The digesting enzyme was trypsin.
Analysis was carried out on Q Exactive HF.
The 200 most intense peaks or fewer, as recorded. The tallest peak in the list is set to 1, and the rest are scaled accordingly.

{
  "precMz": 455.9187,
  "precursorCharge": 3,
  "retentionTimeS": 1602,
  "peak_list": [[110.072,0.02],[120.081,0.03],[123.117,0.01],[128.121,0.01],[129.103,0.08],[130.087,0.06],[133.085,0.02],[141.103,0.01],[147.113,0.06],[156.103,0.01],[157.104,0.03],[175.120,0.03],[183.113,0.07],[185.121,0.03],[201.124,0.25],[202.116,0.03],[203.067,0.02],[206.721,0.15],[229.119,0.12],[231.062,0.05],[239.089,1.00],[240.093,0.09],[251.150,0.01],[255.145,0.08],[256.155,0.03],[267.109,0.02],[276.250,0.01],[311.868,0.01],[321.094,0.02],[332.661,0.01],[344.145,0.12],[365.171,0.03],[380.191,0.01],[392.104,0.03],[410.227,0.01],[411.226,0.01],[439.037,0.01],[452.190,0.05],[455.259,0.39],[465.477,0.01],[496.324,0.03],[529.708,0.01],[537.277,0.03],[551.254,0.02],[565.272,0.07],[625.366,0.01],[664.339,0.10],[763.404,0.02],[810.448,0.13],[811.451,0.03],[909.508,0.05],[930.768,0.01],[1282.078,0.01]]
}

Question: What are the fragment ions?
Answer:
147.113  y1+ +K
496.324  y4+ +HIV
625.366  y5+ +E
810.448  y7+ +GQ
909.508  y8+ +V
229.119  b2+ +LD
344.145  b3+ +D
129.103  y1-H2O+
130.087  y1-NH3+
201.124  a2+
380.191  int EHI
452.190  int GQEH
110.072  immonium H
811.451  y7+ M+1

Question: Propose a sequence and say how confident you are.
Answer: {"LDDIVGQEHIVK": 0.99}